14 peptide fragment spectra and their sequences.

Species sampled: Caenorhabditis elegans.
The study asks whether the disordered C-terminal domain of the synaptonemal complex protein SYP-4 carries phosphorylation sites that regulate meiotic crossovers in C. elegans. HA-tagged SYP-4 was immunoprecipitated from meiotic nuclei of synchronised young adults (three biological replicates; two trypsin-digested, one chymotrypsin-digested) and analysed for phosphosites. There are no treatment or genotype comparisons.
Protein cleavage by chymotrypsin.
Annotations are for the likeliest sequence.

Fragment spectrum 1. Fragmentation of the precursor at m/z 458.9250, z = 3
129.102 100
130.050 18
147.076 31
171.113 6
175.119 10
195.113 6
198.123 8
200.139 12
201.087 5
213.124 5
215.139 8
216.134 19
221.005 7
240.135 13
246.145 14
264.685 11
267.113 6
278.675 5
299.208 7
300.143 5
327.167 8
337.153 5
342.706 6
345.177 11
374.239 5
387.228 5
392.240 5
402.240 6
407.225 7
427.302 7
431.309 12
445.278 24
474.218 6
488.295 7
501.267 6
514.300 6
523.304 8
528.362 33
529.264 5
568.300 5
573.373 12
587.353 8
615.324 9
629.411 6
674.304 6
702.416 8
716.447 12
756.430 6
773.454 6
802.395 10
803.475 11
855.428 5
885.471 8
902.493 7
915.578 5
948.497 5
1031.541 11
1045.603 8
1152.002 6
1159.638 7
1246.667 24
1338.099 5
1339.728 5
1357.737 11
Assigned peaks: y1 +Q = 147.076; y2 +V = 246.145; y3 +K = 374.239; y4 +A = 445.278; y5 +K = 573.373; y6 +E = 702.416; y7 +A = 773.454; y7(2+) = 387.228; y8 +E = 902.493; y9 +E = 1031.541; y10 +K = 1159.638; y11 +S = 1246.667; b2 +KS = 216.134; b7 = 802.395; b9(2+) +KA = 501.267; y1-17 = 130.050; y5-17(2+) = 278.675; y6-18(2+) = 342.706; y7-17 = 756.430; y8-17 = 885.471; y11-17(2+) = 615.324; b2-18 = 198.123; internal AKV = 299.208; internal SKE-18 = 327.167; internal SKE = 345.177; internal KAKV = 427.302; internal SKEE = 474.218
ID: KSKEEAEKAKVQ
Confidence: very strong
Explained intensity: 43%
Neutral mass: 1373.753 Da
Termini: one end was not made by the enzyme

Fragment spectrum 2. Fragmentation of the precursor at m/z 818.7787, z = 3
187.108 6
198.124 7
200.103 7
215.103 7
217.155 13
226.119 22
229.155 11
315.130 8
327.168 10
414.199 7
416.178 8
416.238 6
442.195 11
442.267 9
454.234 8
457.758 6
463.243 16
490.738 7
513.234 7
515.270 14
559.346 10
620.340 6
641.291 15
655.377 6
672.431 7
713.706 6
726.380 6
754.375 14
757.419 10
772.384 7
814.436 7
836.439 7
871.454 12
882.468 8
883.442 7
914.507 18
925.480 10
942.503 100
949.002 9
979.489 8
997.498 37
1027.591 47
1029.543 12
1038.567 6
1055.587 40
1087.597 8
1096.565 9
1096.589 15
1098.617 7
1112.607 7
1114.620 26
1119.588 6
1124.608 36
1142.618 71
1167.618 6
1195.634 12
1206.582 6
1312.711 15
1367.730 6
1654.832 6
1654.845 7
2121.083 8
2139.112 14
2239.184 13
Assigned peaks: y2 +VV = 217.155; y5 +KDV = 559.346; y6 +L = 672.431; y10 = 1087.597; y12 +PQ = 1312.711; b6 = 757.419; b7 +G = 814.436; b8 +Q = 942.503; b9 +I = 1055.587; b10 +S = 1142.618; b11(2+) +P = 620.340; b12 +Q = 1367.730; b15 +TDA = 1654.845; b19 = 2139.112; b20(2+) +V = 1119.588; b8-17 = 925.480; b8-17(2+) = 463.243; b9-17 = 1038.567; b10-18 = 1124.608; b13-17(2+) = 726.380; b16-17(2+) = 883.442; b19-18 = 2121.083; a8 = 914.507; a9 = 1027.591; a10 = 1114.620; internal DV-28 = 187.108; internal PQ-28 = 198.124; internal AQ = 200.103; internal DV = 215.103; internal PQ = 226.119; internal EGQ = 315.130; internal PQT = 327.168; internal SPQT = 414.199; internal QTDA = 416.178; internal PQTD = 442.195; internal KDVV = 442.267; internal PQTDA = 513.234; internal PQTDAQ = 641.291
ID: KTIREEGQISPQTDAQLKDVVV
Confidence: very strong
Explained intensity: 71%
Neutral mass: 2453.314 Da
Termini: one end was not made by the enzyme

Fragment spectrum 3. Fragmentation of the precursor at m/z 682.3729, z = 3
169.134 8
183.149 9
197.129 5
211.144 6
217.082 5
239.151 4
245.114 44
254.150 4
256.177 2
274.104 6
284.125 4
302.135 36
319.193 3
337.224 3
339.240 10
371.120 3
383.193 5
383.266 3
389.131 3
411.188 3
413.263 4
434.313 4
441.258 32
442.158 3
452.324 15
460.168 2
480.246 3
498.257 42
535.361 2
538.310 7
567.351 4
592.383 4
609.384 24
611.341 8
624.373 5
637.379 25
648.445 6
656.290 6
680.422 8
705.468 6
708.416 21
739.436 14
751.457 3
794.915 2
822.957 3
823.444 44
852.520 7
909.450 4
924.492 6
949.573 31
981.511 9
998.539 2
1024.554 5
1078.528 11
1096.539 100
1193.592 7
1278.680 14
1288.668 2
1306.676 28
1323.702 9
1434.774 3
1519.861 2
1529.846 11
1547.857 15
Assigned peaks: y2 +PE = 245.114; y3 +G = 302.135; y5 +PV = 498.257; y6 +I = 611.341; y7 +K = 739.436; y8 +I = 852.520; y9 +P = 949.573; b2 +VR = 256.177; b4 +GQ = 441.258; b5 +P = 538.310; b6 +V = 637.379; b6(2+) = 319.193; b7 +A = 708.416; b8 +D = 823.444; b9 +T = 924.492; b10 +G = 981.511; b11 +D = 1096.539; b12 +P = 1193.592; b13 +I = 1306.676; b14 +K = 1434.774; b15 +I = 1547.857; b16(2+) +P = 822.957; y3-18 = 284.125; y4-18 = 383.193; y5-18 = 480.246; b2-17 = 239.151; b11-18 = 1078.528; b13-18 = 1288.668; b15-18 = 1529.846; a4 = 413.263; a6 = 609.384; a7 = 680.422; a13 = 1278.680; a15 = 1519.861; internal PV-28 = 169.134; internal PI-28 = 183.149; internal PV = 197.129; internal PI = 211.144; internal DT = 217.082; internal PVG = 254.150; internal DTG = 274.104; internal PIK = 339.240; internal DTGD = 389.131; internal PIKI = 452.324; internal PIKIPV = 648.445
ID: VRGQPVADTGDPIKIPVGPE
Confidence: very strong
Explained intensity: 90%
Neutral mass: 2044.097 Da
Termini: one end was not made by the enzyme

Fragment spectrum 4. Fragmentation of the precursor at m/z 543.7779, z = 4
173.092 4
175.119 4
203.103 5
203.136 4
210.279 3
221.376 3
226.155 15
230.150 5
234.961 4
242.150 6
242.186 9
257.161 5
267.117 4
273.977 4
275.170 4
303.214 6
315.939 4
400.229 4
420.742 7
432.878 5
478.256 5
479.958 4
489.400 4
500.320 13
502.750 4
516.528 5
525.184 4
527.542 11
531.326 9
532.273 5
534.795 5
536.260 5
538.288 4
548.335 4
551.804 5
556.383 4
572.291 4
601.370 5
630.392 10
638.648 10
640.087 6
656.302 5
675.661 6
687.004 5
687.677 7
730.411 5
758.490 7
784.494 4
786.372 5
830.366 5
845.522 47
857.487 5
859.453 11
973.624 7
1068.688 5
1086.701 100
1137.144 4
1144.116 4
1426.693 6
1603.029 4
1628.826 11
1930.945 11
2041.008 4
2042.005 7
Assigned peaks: y2 +QK = 275.170; y4 +PK = 500.320; y5 +T = 601.370; y6 +E = 730.411; y7 +E = 859.453; y16 = 1930.945; y17(3+) +Q = 687.004; b2 +IQ = 242.150; b9(2+) = 536.260; b13(2+) = 786.372; y2-18 = 257.161; y17-18 = 2041.008; y17-17 = 2042.005
ID: IQEKREDGDNKEETPKQK
Confidence: strong
Explained intensity: 17%
Neutral mass: 2171.082 Da
Termini: one end was not made by the enzyme

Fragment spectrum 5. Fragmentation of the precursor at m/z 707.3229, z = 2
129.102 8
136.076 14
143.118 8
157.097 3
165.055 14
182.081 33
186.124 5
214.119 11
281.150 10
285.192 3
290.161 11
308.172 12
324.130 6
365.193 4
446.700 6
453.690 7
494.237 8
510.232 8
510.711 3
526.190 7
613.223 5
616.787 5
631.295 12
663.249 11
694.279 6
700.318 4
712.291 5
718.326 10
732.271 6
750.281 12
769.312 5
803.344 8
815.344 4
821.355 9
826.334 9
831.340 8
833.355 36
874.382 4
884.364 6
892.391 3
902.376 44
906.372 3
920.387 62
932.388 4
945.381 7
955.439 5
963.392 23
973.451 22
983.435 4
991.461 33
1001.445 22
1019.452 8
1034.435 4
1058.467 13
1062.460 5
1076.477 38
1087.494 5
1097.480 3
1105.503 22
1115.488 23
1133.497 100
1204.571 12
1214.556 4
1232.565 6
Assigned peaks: y1 +Y = 182.081; y2 +V = 281.150; b3 +GIH = 308.172; b4 +G = 365.193; b5 +E = 494.237; b6 +H = 631.295; b7 +S = 718.326; b8 +D = 833.355; b9 +S = 920.387; b10 +V = 1019.452; b10(2+) = 510.232; b11 +G = 1076.477; b12 +G = 1133.497; b13 +V = 1232.565; b13(2+) = 616.787; b3-18 = 290.161; b7-18 = 700.318; b8-18 = 815.344; b9-18 = 902.376; b10-18 = 1001.445; b11-18 = 1058.467; b12-18 = 1115.488; b13-18 = 1214.556; a2 = 143.118; a9 = 892.391; a10 = 991.461; a12 = 1105.503; a13 = 1204.571; internal VG-28 = 129.102; internal VG = 157.097; internal VGG = 214.119; internal HGE = 324.130; imm(Y) = 136.076
ID: GIHGEHSDSVGGVY
Confidence: very strong
Explained intensity: 73%
Neutral mass: 1412.631 Da
Termini: one end was not made by the enzyme

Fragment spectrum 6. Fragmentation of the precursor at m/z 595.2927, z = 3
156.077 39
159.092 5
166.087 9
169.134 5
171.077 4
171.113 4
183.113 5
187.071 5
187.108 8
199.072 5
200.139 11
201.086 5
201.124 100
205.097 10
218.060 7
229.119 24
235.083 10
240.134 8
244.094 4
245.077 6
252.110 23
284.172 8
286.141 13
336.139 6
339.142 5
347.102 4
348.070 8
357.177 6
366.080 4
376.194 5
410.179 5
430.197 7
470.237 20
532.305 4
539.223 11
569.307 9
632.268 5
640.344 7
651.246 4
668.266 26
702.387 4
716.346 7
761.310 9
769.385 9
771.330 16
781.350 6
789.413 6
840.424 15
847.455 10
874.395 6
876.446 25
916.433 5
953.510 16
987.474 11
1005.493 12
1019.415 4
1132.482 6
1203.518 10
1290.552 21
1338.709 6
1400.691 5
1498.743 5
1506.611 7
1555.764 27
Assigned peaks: y1 +H = 156.077; y2 +K = 284.172; y4 +GE = 470.237; y5 +V = 569.307; y6 +A = 640.344; y7 +E = 769.385; y8 +A = 840.424; y9 +I = 953.510; y13 = 1338.709; y14 +C(+57.02) = 1498.743; y15 +G = 1555.764; b2 +DL = 229.119; b3 +G = 286.141; y7-18(2+) = 376.194; y10-18(2+) = 532.305; a2 = 201.124; internal LG = 171.113; internal GE = 187.071; internal AK = 200.139; internal EA = 201.086; internal GC(+57.02) = 218.060; internal C(+57.02)GE = 347.102; internal EAVG = 357.177
ID: DLGC(+57.02)GEAKIAEAVGEKH
Confidence: very strong
Explained intensity: 50%
Neutral mass: 1782.856 Da
Termini: one end was not made by the enzyme

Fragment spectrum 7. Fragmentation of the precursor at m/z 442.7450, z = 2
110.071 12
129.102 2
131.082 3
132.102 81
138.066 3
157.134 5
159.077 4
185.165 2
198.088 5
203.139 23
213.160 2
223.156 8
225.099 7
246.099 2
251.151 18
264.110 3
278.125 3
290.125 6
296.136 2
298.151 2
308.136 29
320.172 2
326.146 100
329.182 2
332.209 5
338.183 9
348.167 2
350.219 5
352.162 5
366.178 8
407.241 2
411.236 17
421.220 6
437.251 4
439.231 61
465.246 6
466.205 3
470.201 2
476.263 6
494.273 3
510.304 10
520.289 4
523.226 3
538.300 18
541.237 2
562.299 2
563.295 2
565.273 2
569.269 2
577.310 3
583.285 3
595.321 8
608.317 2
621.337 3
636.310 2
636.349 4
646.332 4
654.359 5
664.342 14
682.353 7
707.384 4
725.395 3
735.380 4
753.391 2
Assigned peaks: y1 +L = 132.102; y2 +A = 203.139; b3 +TSH = 326.146; b4 +L = 439.231; b5 +V = 538.300; b6 +G = 595.321; b7 +S = 682.353; b8 +A = 753.391; y4-18 = 329.182; b3-18 = 308.136; b4-18 = 421.220; b5-18 = 520.289; b6-18 = 577.310; b7-18 = 664.342; b8-18 = 735.380; a3 = 298.151; a4 = 411.236; a5 = 510.304; a7 = 654.359; a8 = 725.395; internal SA-28 = 131.082; internal SA = 159.077; internal LV-28 = 185.165; internal LV = 213.160; internal HL-28 = 223.156; internal SH = 225.099; internal HL = 251.151; internal SHL-18 = 320.172; internal SHL = 338.183; internal HLV = 350.219; internal HLVG = 407.241; internal SHLV = 437.251; imm(H) = 110.071
ID: TSHLVGSAL
Confidence: very strong
Explained intensity: 82%
Neutral mass: 883.475 Da
Termini: one end was not made by the enzyme

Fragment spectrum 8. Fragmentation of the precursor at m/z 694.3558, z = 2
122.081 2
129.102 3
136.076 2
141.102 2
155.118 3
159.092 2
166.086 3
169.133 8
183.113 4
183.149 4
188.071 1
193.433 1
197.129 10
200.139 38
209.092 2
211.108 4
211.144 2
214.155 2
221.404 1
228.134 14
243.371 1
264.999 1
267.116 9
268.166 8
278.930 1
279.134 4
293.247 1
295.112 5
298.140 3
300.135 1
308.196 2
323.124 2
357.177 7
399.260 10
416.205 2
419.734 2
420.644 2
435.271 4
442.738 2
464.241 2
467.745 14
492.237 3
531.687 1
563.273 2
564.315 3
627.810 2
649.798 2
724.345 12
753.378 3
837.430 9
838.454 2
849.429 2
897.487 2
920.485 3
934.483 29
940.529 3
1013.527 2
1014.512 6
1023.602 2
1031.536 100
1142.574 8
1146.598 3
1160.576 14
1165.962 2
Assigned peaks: y1 +F = 166.086; y3 +RI = 435.271; y4 +E = 564.315; y5 +C(+57.02) = 724.345; y6 +L = 837.430; y7 +P = 934.483; y7(2+) = 467.745; y8 +P = 1031.536; y9 +E = 1160.576; b2 +NI = 228.134; b3 +E = 357.177; y8-18 = 1013.527; y8-17 = 1014.512; y9-18 = 1142.574; b2-17 = 211.108; a2 = 200.139; internal PL-28 = 183.149; internal PL = 211.144; internal PPL = 308.196
ID: NIEPPLC(+57.02)ERIF
Confidence: very strong
Explained intensity: 68%
Neutral mass: 1386.697 Da
Termini: one end was not made by the enzyme

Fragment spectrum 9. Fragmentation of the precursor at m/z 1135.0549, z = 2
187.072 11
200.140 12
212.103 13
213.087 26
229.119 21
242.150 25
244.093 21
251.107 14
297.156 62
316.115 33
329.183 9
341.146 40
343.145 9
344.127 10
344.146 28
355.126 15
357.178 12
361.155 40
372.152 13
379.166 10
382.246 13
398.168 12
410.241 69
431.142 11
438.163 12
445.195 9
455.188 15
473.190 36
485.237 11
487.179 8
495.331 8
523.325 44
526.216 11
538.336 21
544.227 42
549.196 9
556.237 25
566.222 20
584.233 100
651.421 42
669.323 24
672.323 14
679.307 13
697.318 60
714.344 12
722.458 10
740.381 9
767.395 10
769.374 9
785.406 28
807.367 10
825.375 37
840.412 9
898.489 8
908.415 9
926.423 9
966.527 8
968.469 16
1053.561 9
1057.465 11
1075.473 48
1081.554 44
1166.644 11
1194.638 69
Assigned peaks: y2 +TM = 251.107; y3 +Q = 379.166; y10 = 1075.473; b2 +DL = 229.119; b3 +D = 344.146; b4 +E = 473.190; b5 +A = 544.227; b6 +K = 672.323; b7 +P = 769.374; b8 +A = 840.412; b9 +Q = 968.469; b10 +I = 1081.554; b11 +I = 1194.638; y3-18 = 361.155; y10-18 = 1057.465; b5-18 = 526.216; a4 = 445.195; a10 = 1053.561; a11 = 1166.644; internal GGE = 244.093; internal PAQ = 297.156; internal DEA = 316.115; internal EAK = 329.183; internal PDQ = 341.146; internal GGEI = 357.178; internal QGGE = 372.152; internal PDQG = 398.168; internal PAQI = 410.241; internal PDQGG = 455.188; internal PAQII = 523.325; internal PDQGGE = 584.233
ID: DLDEAKPAQIIPDQGGEIQTM
Confidence: very strong
Explained intensity: 62%
Neutral mass: 2268.095 Da
Termini: one end was not made by the enzyme

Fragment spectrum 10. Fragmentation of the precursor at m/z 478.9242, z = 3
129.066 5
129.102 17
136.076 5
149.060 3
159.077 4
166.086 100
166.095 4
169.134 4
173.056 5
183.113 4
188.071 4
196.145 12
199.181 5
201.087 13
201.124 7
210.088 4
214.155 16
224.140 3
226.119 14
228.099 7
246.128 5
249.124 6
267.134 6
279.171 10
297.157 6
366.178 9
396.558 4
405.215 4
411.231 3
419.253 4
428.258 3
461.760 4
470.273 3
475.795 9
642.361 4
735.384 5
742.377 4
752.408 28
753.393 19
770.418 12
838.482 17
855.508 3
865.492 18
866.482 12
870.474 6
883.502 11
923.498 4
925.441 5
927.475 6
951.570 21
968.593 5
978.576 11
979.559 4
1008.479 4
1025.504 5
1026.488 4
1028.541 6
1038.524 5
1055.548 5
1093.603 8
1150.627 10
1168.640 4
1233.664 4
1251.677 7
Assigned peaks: y1 +F = 166.086; y2 +T = 267.134; b6 = 770.418; b7 +L = 883.502; b10 +IDG = 1168.640; y2-18 = 249.124; b2-18 = 224.140; b6-18 = 752.408; b6-17 = 753.393; b7-18 = 865.492; b7-17 = 866.482; b8-18 = 978.576; b8-17 = 979.559; b9-18 = 1093.603; b10-18 = 1150.627; b11-18 = 1251.677; a2 = 214.155; a7 = 855.508; internal GT = 159.077; internal DG = 173.056
ID: QIKREDLIDGTF
Confidence: strong
Explained intensity: 50%
Neutral mass: 1433.751 Da
Termini: one end was not made by the enzyme

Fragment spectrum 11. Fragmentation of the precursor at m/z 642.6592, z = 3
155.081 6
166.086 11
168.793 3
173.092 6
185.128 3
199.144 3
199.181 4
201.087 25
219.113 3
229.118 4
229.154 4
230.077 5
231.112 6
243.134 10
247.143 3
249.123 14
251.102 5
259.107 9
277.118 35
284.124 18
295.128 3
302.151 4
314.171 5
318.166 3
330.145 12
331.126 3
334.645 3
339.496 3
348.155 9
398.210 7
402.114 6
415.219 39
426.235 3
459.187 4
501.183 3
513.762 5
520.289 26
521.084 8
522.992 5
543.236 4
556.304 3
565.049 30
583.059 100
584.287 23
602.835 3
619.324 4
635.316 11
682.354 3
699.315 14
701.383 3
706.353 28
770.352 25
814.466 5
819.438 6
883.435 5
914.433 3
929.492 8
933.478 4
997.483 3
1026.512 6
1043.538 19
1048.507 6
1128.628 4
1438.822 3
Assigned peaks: y4 = 584.287; y5 +D = 699.315; y6 +A = 770.352; y7 +I = 883.435; y8 +N = 997.483; b6 = 701.383; b7 +I = 814.466; b8 +D = 929.492; b9 +N = 1043.538; y4-64 = 520.289; y5-64 = 635.316; y6-64 = 706.353; y7-64 = 819.438; y8-64 = 933.478; y9-64 = 1048.507; b9-17 = 1026.512; b9-17(2+) = 513.762
ID: KTVKDEIDNIADVRM(+15.99)Y
Confidence: strong
Explained intensity: 30%
Neutral mass: 1924.956 Da
Termini: one end was not made by the enzyme

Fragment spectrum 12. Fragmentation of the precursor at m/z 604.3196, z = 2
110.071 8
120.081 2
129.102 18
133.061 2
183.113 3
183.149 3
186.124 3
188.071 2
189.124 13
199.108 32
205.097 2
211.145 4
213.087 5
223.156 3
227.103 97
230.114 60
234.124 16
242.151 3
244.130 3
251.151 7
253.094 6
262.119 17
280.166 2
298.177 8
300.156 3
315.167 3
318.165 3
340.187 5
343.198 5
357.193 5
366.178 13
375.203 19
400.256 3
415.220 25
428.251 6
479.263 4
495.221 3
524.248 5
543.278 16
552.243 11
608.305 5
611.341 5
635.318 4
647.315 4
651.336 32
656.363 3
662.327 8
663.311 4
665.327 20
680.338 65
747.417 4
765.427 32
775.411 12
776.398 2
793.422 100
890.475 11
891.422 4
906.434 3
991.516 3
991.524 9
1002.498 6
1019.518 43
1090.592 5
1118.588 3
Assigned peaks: y2 +VA = 189.124; y3 +E = 318.165; y4 +P = 415.220; b2 +KG = 186.124; b3 +E = 315.167; b4 +L = 428.251; b5 +D = 543.278; b6 +H = 680.338; b7 +L = 793.422; b8 +P = 890.475; b9 +E = 1019.518; b10 +V = 1118.588; y3-18 = 300.156; b6-18 = 662.327; b6-17 = 663.311; b7-18 = 775.411; b7-17 = 776.398; b9-17 = 1002.498; a4 = 400.256; a7 = 765.427; a9 = 991.524; a10 = 1090.592; internal LP-28 = 183.149; internal PE-28 = 199.108; internal LP = 211.145; internal HL-28 = 223.156; internal PE = 227.103; internal HL = 251.151; internal DH = 253.094; internal LPE = 340.187; internal LDH = 366.178; internal LDHL = 479.263; internal ELDH = 495.221; imm(H) = 110.071
ID: KGELDHLPEVA
Confidence: very strong
Explained intensity: 67%
Neutral mass: 1206.625 Da
Termini: one end was not made by the enzyme

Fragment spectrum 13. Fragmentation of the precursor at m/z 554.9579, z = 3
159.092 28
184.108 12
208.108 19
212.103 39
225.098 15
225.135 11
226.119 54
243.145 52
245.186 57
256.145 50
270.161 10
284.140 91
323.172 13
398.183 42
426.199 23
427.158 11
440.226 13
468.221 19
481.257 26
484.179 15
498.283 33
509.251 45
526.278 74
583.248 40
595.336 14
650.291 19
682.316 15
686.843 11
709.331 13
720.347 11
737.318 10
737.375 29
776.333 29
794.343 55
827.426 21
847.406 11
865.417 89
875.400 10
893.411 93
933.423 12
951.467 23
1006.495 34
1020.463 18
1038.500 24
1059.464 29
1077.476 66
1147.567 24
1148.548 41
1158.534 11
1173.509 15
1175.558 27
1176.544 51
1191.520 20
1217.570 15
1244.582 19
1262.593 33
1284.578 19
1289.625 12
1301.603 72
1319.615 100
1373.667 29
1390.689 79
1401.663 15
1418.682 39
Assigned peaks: y2 +LL = 245.186; y8 = 827.426; b2 +KN = 243.145; b4 +PW = 526.278; b6 +PN = 737.375; b8 +VD = 951.467; b9 +S = 1038.500; b10 +H = 1175.558; b11 +S = 1262.593; b12 +G = 1319.615; b13 +V = 1418.682; b2-18 = 225.135; b2-17 = 226.119; b3-17 = 323.172; b4-17 = 509.251; b6-17 = 720.347; b10-17 = 1158.534; b11-18 = 1244.582; b12-18 = 1301.603; b13-17 = 1401.663; a4 = 498.283; a10 = 1147.567; a13 = 1390.689; internal NPW = 398.183; internal PNVD = 426.199; internal DSHS = 427.158; internal PNVDSH = 650.291; internal PWPNVD = 709.331; imm(W) = 159.092
ID: KNPWPNVDSHSGVLL
Confidence: very strong
Explained intensity: 49%
Neutral mass: 1661.852 Da
Termini: one end was not made by the enzyme

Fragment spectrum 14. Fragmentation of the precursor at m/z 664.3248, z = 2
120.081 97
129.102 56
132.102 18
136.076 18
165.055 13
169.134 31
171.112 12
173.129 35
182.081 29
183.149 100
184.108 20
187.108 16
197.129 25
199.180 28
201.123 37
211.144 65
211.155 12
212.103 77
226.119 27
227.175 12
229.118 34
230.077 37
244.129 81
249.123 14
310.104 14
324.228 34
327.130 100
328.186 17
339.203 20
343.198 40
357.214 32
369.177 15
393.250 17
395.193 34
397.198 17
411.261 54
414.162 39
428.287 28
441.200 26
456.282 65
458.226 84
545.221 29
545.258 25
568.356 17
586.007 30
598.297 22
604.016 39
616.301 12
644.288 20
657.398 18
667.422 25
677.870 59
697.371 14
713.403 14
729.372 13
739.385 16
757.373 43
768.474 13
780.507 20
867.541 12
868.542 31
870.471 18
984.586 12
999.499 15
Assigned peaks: y1 +Y = 182.081; b5 = 545.221; b6 +V = 644.288; b7 +L = 757.373; b9 +IE = 999.499; y10-17(2+) = 598.297; imm(F) = 120.081; imm(Y) = 136.076
ID: DADKDVLIEFY
Confidence: strong
Explained intensity: 13%
Neutral mass: 1326.635 Da
Termini: one end was not made by the enzyme